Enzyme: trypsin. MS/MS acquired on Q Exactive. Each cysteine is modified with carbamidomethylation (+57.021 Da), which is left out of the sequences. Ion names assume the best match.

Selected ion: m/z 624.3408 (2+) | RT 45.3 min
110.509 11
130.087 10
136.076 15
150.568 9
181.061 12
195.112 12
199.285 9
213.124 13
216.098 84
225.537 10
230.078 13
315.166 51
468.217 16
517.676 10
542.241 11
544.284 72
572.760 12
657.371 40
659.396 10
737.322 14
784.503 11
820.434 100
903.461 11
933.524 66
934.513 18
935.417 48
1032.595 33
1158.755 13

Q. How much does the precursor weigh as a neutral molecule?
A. 1246.667 Da [(m/z − 1.00728) × 2].

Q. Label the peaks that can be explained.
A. 544.284 y5, 657.371 y6 +L, 820.434 y7 +Y, 933.524 y8 +L, 1032.595 y9 +V, 216.098 b2 +SQ, 315.166 b3 +V, 136.076 Imm-Y

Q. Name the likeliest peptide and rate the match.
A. SQVLYLPGQSR
Estimated probability: 99%

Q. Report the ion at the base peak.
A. m/z 820.434 is assigned as y7, that is, the last 7 residues (YLPGQSR), charge 1+.

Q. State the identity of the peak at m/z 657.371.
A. The ion at m/z 657.371 is y6, corresponding to the last 6 residues (LPGQSR), charge 1+.